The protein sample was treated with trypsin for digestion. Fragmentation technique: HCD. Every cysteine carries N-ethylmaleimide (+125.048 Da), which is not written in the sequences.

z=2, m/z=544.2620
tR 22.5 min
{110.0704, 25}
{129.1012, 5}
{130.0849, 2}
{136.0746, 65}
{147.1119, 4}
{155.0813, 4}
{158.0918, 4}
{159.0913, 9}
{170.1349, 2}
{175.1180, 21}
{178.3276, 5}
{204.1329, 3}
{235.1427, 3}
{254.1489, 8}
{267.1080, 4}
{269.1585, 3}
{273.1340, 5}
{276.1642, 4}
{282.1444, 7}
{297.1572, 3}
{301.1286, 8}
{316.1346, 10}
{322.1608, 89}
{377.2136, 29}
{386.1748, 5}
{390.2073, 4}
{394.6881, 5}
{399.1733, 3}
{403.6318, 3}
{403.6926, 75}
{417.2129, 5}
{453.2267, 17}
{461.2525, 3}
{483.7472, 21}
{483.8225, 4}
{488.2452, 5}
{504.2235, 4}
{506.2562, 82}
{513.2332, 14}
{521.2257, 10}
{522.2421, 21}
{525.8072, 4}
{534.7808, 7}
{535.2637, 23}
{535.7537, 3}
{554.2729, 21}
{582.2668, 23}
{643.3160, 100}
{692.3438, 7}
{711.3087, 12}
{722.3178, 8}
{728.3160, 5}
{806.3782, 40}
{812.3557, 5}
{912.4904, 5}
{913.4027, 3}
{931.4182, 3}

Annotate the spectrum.
175.1180 -> y1 | 276.1642 -> y2 | 377.2136 -> y3 | 506.2562 -> y4 | 643.3160 -> y5 | 322.1608 -> y5^2 | 806.3782 -> y6 | 403.6926 -> y6^2 | 453.2267 -> y7^2 | 282.1444 -> b3 | 582.2668 -> b5 | 711.3087 -> b6 | 812.3557 -> b7 | 913.4027 -> b8 | 158.0918 -> y1-NH3 | 488.2452 -> y4-H2O | 394.6881 -> y6-H2O^2 | 155.0813 -> a2 | 254.1489 -> a3 | 554.2729 -> a5 | 267.1080 -> HE internal | 273.1340 -> YH-CO internal | 301.1286 -> YH internal | 110.0704 -> immonium H | 136.0746 -> immonium Y

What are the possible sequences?
* [Gln->pyro-Glu]-QAVYHETTR 99%

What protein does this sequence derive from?
Ubiquitin carboxyl-terminal hydrolase (RHTO0S_19e00188g, A0A061BF51, Rhodotorula toruloides), residues 286 to 294 (shared; other genes: 2).